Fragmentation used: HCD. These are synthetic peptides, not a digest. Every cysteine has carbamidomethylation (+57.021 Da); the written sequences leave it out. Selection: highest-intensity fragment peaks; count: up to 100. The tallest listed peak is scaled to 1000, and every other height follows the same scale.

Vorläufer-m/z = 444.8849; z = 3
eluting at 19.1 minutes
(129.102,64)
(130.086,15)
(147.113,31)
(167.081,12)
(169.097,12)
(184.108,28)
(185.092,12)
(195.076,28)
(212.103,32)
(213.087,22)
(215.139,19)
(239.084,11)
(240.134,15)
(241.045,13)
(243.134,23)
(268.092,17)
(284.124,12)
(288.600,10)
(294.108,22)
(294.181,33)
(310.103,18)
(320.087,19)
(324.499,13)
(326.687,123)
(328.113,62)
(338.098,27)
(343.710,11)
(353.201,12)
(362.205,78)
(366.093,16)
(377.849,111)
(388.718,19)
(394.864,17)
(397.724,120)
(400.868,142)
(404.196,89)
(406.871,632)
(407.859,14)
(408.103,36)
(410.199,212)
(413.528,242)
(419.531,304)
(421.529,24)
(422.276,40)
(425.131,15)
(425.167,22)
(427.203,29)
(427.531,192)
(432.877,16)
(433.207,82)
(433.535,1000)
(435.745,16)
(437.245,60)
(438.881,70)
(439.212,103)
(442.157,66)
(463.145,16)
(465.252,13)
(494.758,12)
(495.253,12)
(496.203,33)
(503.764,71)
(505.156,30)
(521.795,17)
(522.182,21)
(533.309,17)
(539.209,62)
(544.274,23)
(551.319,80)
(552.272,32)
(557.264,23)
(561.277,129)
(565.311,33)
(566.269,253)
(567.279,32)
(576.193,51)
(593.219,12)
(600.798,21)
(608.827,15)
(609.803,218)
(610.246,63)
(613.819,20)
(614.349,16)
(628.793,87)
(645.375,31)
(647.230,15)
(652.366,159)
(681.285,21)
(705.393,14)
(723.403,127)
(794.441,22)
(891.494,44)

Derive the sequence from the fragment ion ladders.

The neutral mass is 1331.633 Da for the 3+ precursor at m/z 444.8849.

Starting from water plus a proton (19.018), the y series reads from the C-terminus:
y1 147.113: +128.095 = K
y2 294.181: +147.068 = F
y3 422.276: +128.095 = K
y4 551.319: +129.043 = E
y5 652.366: +101.047 = T
y6 723.403: +71.037 = A
y7 794.441: +71.038 = A
y8 891.494: +97.053 = P
Remaining mass between the last y ion and MH+: 441.15 = a gap, left open

Start at 1.007 (a proton) and follow the b series from the N-terminus:
b2 212.103: +211.096 = possibly N + P (order not shown)
b4 442.157: +230.054 = a mass that would fit D + D
b5 539.209: +97.052 = P
b6 610.246: +71.037 = A
b7 681.285: +71.039 = A

Putting the steps together: {211.096}{230.054}PAATEKFK. This is not a full sequence.

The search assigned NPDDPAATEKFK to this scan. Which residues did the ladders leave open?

211.096: NP, 211.096 by calculation
230.054: DD, 230.054 by calculation
Its calculated mass is 1331.636 Da, and the precursor gives 1331.633.

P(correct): 99%
Peak identities: 147.11: y1, 294.18: y2, 422.28: y3, 551.32: y4, 652.37: y5, 326.69: y5++, 723.40: y6, 362.21: y6++, 794.44: y7, 397.72: y7++, 891.49: y8, 503.76: y9++, 561.28: y10++, 609.80: y11++, 406.87: y11+++, 212.10: b2, 442.16: b4, 539.21: b5, 610.25: b6, 681.29: b7, 129.10: y1-H2O, 130.09: y1-NH3, 533.31: y4-H2O, 705.39: y6-H2O, 353.20: y6-H2O++, 388.72: y7-H2O++, 437.25: y8-H2O++, 494.76: y9-H2O++, 495.25: y9-NH3++, 552.27: y10-H2O++, 600.80: y11-H2O++, 195.08: b2-NH3, 310.10: b3-NH3, 425.13: b4-NH3, 522.18: b5-NH3, 593.22: b6-NH3, 184.11: a2, 438.88: precursor-H2O+++, 439.21: precursor-NH3+++, 240.13: internal-PAA, 284.12: internal-DPA, 328.11: internal-PDD, 425.17: internal-PDDP, 496.20: internal-PDDPA